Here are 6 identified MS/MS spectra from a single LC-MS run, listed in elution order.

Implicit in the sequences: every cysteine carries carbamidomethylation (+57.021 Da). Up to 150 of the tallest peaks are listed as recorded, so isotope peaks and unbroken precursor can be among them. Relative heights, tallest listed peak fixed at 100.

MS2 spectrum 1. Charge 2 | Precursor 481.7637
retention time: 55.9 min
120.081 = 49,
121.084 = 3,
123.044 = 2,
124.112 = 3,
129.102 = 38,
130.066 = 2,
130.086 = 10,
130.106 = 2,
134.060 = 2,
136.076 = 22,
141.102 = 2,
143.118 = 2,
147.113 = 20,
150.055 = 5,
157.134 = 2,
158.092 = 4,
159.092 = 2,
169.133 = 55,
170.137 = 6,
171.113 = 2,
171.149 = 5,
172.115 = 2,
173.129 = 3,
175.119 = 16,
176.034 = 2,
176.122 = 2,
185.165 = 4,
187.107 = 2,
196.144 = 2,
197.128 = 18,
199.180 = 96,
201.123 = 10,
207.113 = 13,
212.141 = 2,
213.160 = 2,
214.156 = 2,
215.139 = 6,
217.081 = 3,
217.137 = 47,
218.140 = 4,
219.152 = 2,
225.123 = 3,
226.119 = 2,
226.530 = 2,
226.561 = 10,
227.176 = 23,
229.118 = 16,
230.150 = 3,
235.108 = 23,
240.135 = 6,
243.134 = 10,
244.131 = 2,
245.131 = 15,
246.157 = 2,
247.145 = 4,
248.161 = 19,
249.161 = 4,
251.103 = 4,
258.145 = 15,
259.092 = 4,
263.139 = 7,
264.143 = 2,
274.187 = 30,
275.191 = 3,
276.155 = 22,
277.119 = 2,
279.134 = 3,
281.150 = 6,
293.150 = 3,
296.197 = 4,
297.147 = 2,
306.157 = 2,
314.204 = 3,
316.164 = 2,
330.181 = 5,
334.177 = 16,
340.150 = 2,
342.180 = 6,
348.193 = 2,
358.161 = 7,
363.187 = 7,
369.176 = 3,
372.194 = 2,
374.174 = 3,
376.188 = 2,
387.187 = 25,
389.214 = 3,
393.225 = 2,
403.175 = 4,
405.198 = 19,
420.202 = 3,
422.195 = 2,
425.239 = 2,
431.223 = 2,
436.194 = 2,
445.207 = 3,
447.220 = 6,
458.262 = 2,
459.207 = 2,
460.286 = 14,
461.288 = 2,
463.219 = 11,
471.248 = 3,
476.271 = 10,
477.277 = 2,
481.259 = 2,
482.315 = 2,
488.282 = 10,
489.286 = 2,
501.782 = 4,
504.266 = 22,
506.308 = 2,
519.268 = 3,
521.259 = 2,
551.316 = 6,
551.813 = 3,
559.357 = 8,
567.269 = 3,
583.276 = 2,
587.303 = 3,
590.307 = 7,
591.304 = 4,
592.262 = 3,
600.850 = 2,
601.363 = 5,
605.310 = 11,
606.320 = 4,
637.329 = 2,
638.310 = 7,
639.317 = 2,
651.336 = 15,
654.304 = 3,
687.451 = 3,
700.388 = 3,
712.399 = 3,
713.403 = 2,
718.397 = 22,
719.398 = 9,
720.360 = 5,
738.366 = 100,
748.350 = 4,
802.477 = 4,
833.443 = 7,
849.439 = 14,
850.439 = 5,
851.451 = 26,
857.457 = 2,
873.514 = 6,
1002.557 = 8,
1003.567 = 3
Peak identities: 147.113 -> y_1+ +K, 248.161 -> y_2+ +T, 363.187 -> y_3+ +D, 476.271 -> y_4+ +L, 605.310 -> y_5+ +E, 718.397 -> y_6+ +I, 849.439 -> y_7+ +M, 245.131 -> b_2+ +IM, 129.102 -> y_1-H2O+, 130.086 -> y_1-NH3+, 230.150 -> y_2-H2O+, 458.262 -> y_4-H2O+, 587.303 -> y_5-H2O+, 700.388 -> y_6-H2O+, 217.137 -> a_2+, 130.106 -> y_1-H2O+ 13C, 218.140 -> a_2+ 13C, 249.161 -> y_2+ 13C, 477.277 -> y_4+ 13C, 719.398 -> y_6+ 13C, 850.439 -> y_7+ 13C
Putative peptide: IMIELDTK
Reliability: 99%
Apparently also in the isolation window: FPVVEADKVTLAR (3+, m/z 482.28): 175.119 -> y_1+, 246.157 -> y_2+, 460.286 -> y_4+, 559.357 -> y_5+, 687.451 -> y_6+, 802.477 -> y_7+, 873.514 -> y_8+, 1002.557 -> y_9+

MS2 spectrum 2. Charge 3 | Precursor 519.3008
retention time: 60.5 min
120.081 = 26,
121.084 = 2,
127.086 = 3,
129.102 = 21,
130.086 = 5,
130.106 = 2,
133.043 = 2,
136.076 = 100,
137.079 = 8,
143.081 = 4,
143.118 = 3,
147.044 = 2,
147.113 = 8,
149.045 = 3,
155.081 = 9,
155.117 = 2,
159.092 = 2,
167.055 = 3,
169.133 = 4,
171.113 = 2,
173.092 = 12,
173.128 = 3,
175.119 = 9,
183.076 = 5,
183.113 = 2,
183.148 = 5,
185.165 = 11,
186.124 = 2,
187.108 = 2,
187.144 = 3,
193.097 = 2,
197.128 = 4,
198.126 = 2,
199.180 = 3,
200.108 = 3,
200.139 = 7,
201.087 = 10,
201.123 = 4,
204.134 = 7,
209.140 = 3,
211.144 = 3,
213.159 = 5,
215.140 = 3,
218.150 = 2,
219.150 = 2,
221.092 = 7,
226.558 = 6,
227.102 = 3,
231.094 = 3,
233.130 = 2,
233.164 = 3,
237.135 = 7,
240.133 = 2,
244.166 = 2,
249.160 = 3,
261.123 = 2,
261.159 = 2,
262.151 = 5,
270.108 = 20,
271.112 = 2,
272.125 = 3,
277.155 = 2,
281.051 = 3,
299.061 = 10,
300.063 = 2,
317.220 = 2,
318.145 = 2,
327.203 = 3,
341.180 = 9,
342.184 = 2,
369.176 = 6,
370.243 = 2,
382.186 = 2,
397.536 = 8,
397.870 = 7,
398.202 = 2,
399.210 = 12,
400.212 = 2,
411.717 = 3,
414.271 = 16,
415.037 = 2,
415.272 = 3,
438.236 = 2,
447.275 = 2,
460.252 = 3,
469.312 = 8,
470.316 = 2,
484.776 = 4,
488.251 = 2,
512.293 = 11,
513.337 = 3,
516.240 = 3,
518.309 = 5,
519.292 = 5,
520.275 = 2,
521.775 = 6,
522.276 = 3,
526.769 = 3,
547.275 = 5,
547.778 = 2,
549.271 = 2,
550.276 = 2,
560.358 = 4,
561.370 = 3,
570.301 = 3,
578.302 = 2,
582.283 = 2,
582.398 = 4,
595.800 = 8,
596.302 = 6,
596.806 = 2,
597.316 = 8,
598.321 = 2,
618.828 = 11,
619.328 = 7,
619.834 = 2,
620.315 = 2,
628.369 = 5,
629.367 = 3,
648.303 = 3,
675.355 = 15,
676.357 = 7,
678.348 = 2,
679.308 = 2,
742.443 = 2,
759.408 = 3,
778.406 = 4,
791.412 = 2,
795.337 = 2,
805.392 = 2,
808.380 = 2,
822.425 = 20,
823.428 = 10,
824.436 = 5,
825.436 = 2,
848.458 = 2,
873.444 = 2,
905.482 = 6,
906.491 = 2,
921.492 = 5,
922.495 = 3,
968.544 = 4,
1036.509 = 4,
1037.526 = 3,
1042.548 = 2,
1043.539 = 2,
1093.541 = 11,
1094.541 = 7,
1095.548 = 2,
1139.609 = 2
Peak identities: 147.113 -> y_1+ +K, 204.134 -> y_2+ +G, 317.220 -> y_3+ +L, 414.271 -> y_4+ +P, 513.337 -> y_5+ +V, 628.369 -> y_6+ +D, 759.408 -> y_7+ +M, 873.444 -> y_8+ +N, 200.139 -> b_2+ +KA, 370.243 -> b_4+ +VA, 469.312 -> b_5+ +V, 582.398 -> b_6+ +L, 1043.539 -> b_10+, 129.102 -> y_1-H2O+, 130.086 -> y_1-NH3+, 186.124 -> y_2-H2O+, 187.108 -> y_2-NH3+, 183.113 -> b_2-NH3+, 130.106 -> y_1-H2O+ 13C, 415.272 -> y_4+ 13C, 470.316 -> b_5+ 13C, 629.367 -> y_6+ 13C
Putative peptide: KAVAVLTNMDVPLGK
Reliability: 90%

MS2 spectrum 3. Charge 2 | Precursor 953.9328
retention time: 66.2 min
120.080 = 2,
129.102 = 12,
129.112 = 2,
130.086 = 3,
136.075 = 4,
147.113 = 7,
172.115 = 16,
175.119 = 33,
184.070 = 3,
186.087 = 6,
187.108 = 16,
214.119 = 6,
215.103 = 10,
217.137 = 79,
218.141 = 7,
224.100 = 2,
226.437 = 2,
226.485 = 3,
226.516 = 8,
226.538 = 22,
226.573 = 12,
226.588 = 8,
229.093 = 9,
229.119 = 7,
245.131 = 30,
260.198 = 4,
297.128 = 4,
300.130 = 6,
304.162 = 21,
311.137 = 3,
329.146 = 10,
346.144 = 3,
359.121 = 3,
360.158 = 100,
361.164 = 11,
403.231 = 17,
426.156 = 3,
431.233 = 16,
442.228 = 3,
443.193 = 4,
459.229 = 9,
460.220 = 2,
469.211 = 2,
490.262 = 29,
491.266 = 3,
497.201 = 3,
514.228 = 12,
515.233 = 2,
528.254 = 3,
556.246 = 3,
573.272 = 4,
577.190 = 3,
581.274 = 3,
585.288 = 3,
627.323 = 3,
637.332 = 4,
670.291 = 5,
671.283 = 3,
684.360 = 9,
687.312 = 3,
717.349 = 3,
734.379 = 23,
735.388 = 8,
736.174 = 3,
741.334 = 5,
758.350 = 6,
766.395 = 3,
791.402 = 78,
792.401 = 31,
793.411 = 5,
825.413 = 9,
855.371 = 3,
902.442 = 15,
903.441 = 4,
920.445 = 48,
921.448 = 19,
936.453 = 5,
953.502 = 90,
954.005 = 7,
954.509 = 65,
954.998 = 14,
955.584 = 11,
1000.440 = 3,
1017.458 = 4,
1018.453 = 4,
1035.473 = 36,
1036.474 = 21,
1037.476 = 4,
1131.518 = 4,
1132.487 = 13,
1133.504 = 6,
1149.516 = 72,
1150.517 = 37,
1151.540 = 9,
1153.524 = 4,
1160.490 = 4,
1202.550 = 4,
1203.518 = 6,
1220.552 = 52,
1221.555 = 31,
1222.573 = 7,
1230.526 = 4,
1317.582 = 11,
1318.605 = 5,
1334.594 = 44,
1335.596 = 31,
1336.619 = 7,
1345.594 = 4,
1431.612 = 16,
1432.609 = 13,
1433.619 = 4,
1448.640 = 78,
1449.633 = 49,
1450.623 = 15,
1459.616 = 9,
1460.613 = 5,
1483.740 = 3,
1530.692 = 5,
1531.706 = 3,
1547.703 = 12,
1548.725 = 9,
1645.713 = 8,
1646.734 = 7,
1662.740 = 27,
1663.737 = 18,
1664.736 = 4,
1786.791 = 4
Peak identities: 175.119 -> y_1+ +R, 304.162 -> y_2+ +E, 403.231 -> y_3+ +V, 490.262 -> y_4+ +S, 637.332 -> y_5+ +F, 734.379 -> y_6+ +P, 791.402 -> y_7+ +G, 920.445 -> y_8+ +E, 1035.473 -> y_9+ +D, 1149.516 -> y_10+ +N, 1220.552 -> y_11+ +A, 1334.594 -> y_12+ +N, 1448.640 -> y_13+ +N, 1547.703 -> y_14+ +V, 1662.740 -> y_15+ +D, 245.131 -> b_2+ +MI, 360.158 -> b_3+ +D, 459.229 -> b_4+ +V, 573.272 -> b_5+ +N, 687.312 -> b_6+ +N, 758.350 -> b_7+ +A, 717.349 -> y_6-NH3+, 902.442 -> y_8-H2O+, 1017.458 -> y_9-H2O+, 1018.453 -> y_9-NH3+, 1132.487 -> y_10-NH3+, 1202.550 -> y_11-H2O+, 1203.518 -> y_11-NH3+, 1431.612 -> y_13-NH3+, 1530.692 -> y_14-NH3+, 1645.713 -> y_15-NH3+, 556.246 -> b_5-NH3+, 670.291 -> b_6-NH3+, 855.371 -> b_8-NH3+, 217.137 -> a_2+, 431.233 -> a_4+, 186.087 -> NA internal, 187.108 -> SV internal, 214.119 -> VN internal, 215.103 -> DV internal, 229.093 -> NN internal, 229.119 -> ID internal, 300.130 -> NNA internal, 329.146 -> DVN internal, 359.121 -> NDE internal, 442.228 -> IDVN internal, 120.080 -> Imm-F, 129.112 -> Imm-R, 218.141 -> a_2+ 13C, 361.164 -> b_3+ 13C, 491.266 -> y_4+ 13C, 735.388 -> y_6+ 13C, 792.401 -> y_7+ 13C, 793.411 -> y_7+ 13C2, 903.441 -> y_8-H2O+ 13C, 921.448 -> y_8+ 13C, 1036.474 -> y_9+ 13C, 1037.476 -> y_9+ 13C2, 1150.517 -> y_10+ 13C, 1221.555 -> y_11+ 13C, 1335.596 -> y_12+ 13C, 1432.609 -> y_13-NH3+ 13C, 1433.619 -> y_13-NH3+ 13C2, 1449.633 -> y_13+ 13C, 1531.706 -> y_14-NH3+ 13C, 1663.737 -> y_15+ 13C, 1664.736 -> y_15+ 13C2
Putative peptide: MIDVNNANDEGPFSVER
Reliability: 99%

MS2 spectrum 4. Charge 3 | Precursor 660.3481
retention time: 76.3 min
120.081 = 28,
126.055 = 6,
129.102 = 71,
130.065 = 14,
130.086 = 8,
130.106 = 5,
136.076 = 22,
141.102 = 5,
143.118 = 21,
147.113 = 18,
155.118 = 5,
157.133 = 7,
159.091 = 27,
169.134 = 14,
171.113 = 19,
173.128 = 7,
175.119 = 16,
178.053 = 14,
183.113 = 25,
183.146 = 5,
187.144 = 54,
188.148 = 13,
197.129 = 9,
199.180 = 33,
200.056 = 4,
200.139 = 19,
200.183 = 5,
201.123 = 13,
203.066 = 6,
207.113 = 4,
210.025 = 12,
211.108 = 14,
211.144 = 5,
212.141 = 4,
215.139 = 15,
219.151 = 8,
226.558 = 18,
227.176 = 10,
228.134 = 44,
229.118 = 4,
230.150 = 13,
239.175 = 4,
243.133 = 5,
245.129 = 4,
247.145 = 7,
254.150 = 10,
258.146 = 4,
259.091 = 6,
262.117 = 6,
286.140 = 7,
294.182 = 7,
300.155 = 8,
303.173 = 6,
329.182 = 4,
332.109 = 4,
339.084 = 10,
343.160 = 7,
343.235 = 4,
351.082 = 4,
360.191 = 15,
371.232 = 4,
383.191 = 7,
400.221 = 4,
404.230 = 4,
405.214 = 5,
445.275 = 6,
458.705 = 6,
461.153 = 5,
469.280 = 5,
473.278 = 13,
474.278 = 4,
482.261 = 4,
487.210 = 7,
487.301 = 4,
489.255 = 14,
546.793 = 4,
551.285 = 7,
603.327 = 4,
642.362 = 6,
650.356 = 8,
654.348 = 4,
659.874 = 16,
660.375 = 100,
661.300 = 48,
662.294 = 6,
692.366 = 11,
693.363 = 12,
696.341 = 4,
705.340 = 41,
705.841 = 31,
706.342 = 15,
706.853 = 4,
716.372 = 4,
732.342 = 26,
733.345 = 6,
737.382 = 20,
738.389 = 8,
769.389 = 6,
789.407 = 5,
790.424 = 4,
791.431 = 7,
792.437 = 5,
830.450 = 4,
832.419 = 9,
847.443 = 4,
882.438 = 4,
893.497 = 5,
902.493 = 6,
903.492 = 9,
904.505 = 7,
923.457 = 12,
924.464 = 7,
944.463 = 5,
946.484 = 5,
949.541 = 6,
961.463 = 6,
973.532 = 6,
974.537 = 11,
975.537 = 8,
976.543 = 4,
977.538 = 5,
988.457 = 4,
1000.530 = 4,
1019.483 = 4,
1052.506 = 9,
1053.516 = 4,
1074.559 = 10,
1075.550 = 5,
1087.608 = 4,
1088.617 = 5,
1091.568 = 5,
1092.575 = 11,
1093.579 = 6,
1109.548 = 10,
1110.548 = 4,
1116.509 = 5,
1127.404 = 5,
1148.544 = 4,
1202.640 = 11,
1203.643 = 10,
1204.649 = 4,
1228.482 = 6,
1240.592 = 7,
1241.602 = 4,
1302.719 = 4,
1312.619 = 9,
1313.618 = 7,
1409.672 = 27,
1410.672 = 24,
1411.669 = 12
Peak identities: 147.113 -> y_1+ +K, 294.182 -> y_2+ +F, 551.285 -> y_4+ +EQ, 650.356 -> y_5+ +V, 737.382 -> y_6+ +S, 923.457 -> y_7+ +W, 1052.506 -> y_8+ +E, 1312.619 -> y_10+ +PY, 1409.672 -> y_11+ +P, 705.340 -> y_11++, 769.389 -> y_12++ +K, 228.134 -> b_2+ +LN, 129.102 -> y_1-H2O+, 130.086 -> y_1-NH3+, 404.230 -> y_3-H2O+, 405.214 -> y_3-NH3+, 360.191 -> y_6-H2O++, 696.341 -> y_11-H2O++, 211.108 -> b_2-NH3+, 200.139 -> a_2+, 654.348 -> p-H2O+++, 329.182 -> NLT internal, 343.235 -> LTK internal, 120.081 -> Imm-F, 136.076 -> Imm-Y, 159.091 -> Imm-W, 130.106 -> y_1-H2O+ 13C, 705.841 -> y_11++ 13C, 706.342 -> y_11++ 13C2, 738.389 -> y_6+ 13C, 924.464 -> y_7+ 13C, 1053.516 -> y_8+ 13C, 1313.618 -> y_10+ 13C, 1410.672 -> y_11+ 13C, 1411.669 -> y_11+ 13C2
Putative peptide: LNLTKPPYEWSVEQFK
Reliability: 99%

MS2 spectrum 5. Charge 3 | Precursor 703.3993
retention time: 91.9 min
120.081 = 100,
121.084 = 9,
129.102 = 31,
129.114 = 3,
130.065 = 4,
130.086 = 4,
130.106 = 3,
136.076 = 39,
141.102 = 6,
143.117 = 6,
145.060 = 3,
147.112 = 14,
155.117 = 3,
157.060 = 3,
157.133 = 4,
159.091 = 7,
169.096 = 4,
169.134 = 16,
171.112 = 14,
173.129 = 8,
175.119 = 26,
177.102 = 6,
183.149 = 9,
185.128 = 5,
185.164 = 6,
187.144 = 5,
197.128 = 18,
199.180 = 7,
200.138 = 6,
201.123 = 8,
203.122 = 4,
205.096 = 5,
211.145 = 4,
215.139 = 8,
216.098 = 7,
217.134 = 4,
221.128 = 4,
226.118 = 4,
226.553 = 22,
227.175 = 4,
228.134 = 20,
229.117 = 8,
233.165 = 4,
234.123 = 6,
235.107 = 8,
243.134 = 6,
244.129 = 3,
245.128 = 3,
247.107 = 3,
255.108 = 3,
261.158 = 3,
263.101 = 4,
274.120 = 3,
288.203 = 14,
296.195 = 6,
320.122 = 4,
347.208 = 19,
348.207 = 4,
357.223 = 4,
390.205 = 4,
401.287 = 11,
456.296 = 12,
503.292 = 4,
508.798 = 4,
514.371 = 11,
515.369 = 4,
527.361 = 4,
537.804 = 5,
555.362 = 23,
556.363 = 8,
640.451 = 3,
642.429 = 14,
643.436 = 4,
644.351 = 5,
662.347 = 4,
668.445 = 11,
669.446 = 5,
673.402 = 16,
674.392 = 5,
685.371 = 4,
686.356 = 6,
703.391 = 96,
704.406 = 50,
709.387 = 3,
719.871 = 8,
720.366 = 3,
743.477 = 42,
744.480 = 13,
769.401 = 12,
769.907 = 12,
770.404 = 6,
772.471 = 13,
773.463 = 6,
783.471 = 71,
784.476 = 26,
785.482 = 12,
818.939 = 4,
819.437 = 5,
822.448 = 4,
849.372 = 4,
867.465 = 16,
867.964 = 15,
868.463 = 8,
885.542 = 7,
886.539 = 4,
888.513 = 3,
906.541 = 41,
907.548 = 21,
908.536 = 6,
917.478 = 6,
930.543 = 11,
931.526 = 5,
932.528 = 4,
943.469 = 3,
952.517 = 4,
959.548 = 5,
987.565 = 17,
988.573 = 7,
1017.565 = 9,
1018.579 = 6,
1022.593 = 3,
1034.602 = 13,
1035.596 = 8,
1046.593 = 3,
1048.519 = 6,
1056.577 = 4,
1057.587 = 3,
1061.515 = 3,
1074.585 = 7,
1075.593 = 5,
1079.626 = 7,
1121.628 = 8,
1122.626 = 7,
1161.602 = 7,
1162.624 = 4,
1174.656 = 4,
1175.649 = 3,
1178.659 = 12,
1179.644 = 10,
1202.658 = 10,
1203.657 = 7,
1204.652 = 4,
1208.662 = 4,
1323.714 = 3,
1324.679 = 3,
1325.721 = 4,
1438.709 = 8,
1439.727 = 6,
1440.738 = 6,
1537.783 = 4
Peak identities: 175.119 -> y_1+ +R, 288.203 -> y_2+ +L, 401.287 -> y_3+ +I, 514.371 -> y_4+ +L, 642.429 -> y_5+ +Q, 743.477 -> y_6+ +T, 906.541 -> y_7+ +Y, 1034.602 -> y_8+ +Q, 1121.628 -> y_9+ +S, 1178.659 -> y_10+ +G, 1325.721 -> y_11+ +F, 357.223 -> b_3+ +RTV, 456.296 -> b_4+ +V, 555.362 -> b_5+ +V, 668.445 -> b_6+ +L, 783.471 -> b_7+ +D, 930.543 -> b_8+ +F, 987.565 -> b_9+ +G, 1074.585 -> b_10+ +S, 537.804 -> b_10++, 1202.658 -> b_11+ +Q, 1017.565 -> y_8-NH3+, 508.798 -> y_8-H2O++, 1056.577 -> b_10-H2O+, 129.114 -> a_1+, 640.451 -> a_6+, 1046.593 -> a_10+, 1174.656 -> a_11+, 145.060 -> GS internal, 173.129 -> TV-CO internal, 177.102 -> FG-CO internal, 199.180 -> LI-CO internal, 201.123 -> TV internal, 205.096 -> FG internal, 216.098 -> SQ internal, 227.175 -> LI internal, 229.117 -> LD internal, 235.107 -> DF-CO internal, 263.101 -> DF internal, 320.122 -> DFG internal, 120.081 -> Imm-F, 136.076 -> Imm-Y, 121.084 -> Imm-F 13C, 556.363 -> b_5+ 13C, 643.436 -> y_5+ 13C, 669.446 -> b_6+ 13C, 744.480 -> y_6+ 13C, 784.476 -> b_7+ 13C, 785.482 -> b_7+ 13C2, 907.548 -> y_7+ 13C, 988.573 -> b_9+ 13C, 1057.587 -> b_10-H2O+ 13C, 1075.593 -> b_10+ 13C, 1122.626 -> y_9+ 13C, 1175.649 -> a_11+ 13C, 1203.657 -> b_11+ 13C, 1204.652 -> b_11+ 13C2
Putative peptide: RTVVVLDFGSQYTQLILR
Reliability: 99%
Apparently also in the isolation window: IGGFPVVDDEGHLVGLLTNR (3+, m/z 703.38): 171.112 -> b_2+, 228.134 -> b_3+, 503.292 -> y_4+, 673.402 -> y_6+, 772.471 -> y_7+, 1079.626 -> y_10+

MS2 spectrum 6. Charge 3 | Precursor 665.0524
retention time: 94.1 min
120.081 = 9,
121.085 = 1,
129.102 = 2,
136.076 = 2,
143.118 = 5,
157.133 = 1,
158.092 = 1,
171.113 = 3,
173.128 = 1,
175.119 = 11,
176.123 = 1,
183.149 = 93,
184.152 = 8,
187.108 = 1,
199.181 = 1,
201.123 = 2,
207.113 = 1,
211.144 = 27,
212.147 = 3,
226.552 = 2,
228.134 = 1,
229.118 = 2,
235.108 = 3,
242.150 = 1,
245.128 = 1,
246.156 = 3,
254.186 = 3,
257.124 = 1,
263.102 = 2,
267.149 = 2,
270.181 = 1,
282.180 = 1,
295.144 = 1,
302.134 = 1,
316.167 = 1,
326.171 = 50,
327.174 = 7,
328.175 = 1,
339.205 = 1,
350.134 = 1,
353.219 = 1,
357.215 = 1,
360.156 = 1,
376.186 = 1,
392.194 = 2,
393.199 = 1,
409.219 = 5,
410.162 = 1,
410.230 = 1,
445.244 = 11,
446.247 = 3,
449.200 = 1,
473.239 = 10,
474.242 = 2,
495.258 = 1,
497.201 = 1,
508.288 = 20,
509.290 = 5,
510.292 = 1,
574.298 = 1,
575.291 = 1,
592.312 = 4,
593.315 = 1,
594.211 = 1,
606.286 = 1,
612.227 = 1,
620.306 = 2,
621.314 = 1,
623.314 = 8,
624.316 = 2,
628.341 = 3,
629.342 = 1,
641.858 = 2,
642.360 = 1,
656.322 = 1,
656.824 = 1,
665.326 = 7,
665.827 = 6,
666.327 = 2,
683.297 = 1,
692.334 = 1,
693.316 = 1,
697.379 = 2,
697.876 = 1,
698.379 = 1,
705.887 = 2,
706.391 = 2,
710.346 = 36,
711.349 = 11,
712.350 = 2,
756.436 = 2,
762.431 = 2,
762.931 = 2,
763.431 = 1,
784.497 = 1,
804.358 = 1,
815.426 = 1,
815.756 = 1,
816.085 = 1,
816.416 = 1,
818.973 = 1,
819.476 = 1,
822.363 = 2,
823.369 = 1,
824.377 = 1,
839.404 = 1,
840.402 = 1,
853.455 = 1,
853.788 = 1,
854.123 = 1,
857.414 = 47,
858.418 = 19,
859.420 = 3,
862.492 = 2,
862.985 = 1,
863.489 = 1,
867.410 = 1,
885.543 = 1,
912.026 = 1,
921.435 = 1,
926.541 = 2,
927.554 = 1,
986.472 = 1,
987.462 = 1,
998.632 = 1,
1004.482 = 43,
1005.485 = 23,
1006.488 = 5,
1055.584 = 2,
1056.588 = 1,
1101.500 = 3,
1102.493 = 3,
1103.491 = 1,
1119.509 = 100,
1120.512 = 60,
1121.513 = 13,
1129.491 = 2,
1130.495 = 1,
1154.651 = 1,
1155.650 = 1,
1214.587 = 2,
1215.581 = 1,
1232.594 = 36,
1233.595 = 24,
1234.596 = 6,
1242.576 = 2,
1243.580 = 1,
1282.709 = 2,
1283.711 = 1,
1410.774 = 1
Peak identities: 175.119 -> y_1+ +R, 628.341 -> y_5+, 756.436 -> y_6+ +K, 926.541 -> y_8+ +GI, 1055.584 -> y_9+ +E, 1154.651 -> y_10+ +V, 1282.709 -> y_12+ +GA, 641.858 -> y_12++, 1410.774 -> y_13+ +Q, 705.887 -> y_13++, 762.431 -> y_14++ +I, 818.973 -> y_15++ +L, 862.492 -> y_16++ +S, 912.026 -> y_17++ +V, 171.113 -> b_2+ +GI, 270.181 -> b_3+ +V, 357.215 -> b_4+ +S, 158.092 -> y_1-NH3+, 697.379 -> y_13-NH3++, 339.205 -> b_4-H2O+, 143.118 -> a_2+, 176.123 -> y_1+ 13C, 629.342 -> y_5+ 13C, 642.360 -> y_12++ 13C, 697.876 -> y_13-NH3++ 13C, 698.379 -> y_13-NH3++ 13C2, 706.391 -> y_13++ 13C, 762.931 -> y_14++ 13C, 763.431 -> y_14++ 13C2, 819.476 -> y_15++ 13C, 1056.588 -> y_9+ 13C, 1155.650 -> y_10+ 13C, 1283.711 -> y_12+ 13C
Putative peptide: GIVSLIQGAVEGIKPENIR
Reliability: 90%

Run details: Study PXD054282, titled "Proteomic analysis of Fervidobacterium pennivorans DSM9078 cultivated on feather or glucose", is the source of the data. The sample comes from Fervidobacterium pennivorans DSM 9078. Experimental condition: strain: DSM 9078; genome: CP003260. Peptides were produced with trypsin as the protease. Spectra from Orbitrap Exploris 480.